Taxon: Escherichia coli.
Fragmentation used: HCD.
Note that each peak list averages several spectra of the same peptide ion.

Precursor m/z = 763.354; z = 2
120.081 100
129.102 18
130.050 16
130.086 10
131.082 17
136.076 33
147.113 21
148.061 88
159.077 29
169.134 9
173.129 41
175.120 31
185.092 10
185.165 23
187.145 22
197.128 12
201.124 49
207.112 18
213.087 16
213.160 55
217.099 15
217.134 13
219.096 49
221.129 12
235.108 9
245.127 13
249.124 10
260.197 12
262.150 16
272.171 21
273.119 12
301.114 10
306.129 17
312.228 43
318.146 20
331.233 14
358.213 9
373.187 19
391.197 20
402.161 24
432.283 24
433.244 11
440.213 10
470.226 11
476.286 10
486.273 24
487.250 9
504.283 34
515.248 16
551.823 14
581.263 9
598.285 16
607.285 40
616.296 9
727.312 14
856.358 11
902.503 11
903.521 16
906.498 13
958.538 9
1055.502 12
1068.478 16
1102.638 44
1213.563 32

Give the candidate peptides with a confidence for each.
TGNELTLDGATFSAE, 0.99

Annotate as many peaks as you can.
120.08  imm. F
130.05  y1-18
131.08  a2
148.06  y1
159.08  b2
219.10  y2
245.13  a3
273.12  b3
301.11  int. GNE
306.13  y3
402.16  b4
487.25  a5
515.25  b5
598.29  b6-18
616.30  b6
1055.50  b11-18

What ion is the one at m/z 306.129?
m/z 306.129 is assigned as y3, that is, the last 3 residues (SAE), charge 1+.

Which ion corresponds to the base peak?
m/z 120.081 corresponds to imm. F, i.e. the immonium ion of phenylalanine.

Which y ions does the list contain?
y1, y2 and y3.

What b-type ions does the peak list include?
b2, b3, b4, b5 and b6.